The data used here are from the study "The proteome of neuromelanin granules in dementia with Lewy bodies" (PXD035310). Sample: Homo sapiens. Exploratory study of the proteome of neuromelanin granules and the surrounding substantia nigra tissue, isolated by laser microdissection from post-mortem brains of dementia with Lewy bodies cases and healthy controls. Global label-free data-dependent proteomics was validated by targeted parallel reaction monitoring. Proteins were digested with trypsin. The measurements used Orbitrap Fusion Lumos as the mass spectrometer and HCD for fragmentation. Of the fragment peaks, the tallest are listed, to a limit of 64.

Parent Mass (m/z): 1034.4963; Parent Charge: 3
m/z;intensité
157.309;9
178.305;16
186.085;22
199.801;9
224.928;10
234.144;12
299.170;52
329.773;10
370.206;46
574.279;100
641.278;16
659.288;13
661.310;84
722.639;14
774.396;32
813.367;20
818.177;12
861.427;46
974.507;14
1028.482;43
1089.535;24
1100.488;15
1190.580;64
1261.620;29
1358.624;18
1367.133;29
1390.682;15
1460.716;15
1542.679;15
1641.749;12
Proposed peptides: {"[Carbamidomethyl]-AGLAPETTETPAGASETAQATDLSLSPGGESK": "uncertain"}
Precursor neutral mass: 3100.467 Da
Assignments:
234.144 y2
574.279 y6
661.310 y7
774.396 y8
861.427 y9
974.507 y10
1089.535 y11
1190.580 y12
1261.620 y13
1460.716 y15
186.085 b2
299.170 b3
370.206 b4
1028.482 b10
1641.749 b17
659.288 internal-PETTET